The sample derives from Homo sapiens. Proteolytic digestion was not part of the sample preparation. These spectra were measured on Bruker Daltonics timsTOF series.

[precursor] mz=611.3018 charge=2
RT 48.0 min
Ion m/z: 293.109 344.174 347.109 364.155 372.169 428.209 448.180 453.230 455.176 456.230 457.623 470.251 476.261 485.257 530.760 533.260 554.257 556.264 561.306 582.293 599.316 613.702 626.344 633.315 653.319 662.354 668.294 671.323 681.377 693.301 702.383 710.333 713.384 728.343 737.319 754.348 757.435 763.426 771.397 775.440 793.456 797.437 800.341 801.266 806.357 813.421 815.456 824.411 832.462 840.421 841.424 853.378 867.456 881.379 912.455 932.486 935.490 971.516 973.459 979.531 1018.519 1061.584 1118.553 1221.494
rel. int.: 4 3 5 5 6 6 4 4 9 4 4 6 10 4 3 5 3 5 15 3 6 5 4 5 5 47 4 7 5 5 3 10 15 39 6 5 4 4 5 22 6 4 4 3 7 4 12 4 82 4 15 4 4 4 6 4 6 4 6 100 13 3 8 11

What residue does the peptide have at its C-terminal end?
Y, tyrosine.

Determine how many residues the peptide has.
The peptide is 10 residues long.

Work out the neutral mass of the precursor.
M = (m/z − 1.00728) × 2 = 1220.589 Da.

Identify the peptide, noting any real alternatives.
EELLQDLAQY
Chance of being right: 99%

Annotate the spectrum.
728.343 (b6); 841.424 (b7); 710.333 (b6-18); 372.169 (b3); 737.319 (y6); 912.455 (b8); 364.155 (y3-17); 485.257 (b4); 824.411 (b7-17); 813.421 (a7); 293.109 (y2-17); 344.174 (a3)
Apparently also in the isolation window: NEFGLTSLRW [z=2] - 448.180 (b4); 561.306 (y4); 662.354 (y5); 775.440 (y6); 832.462 (y7); 979.531 (y8); 1018.519 (b9)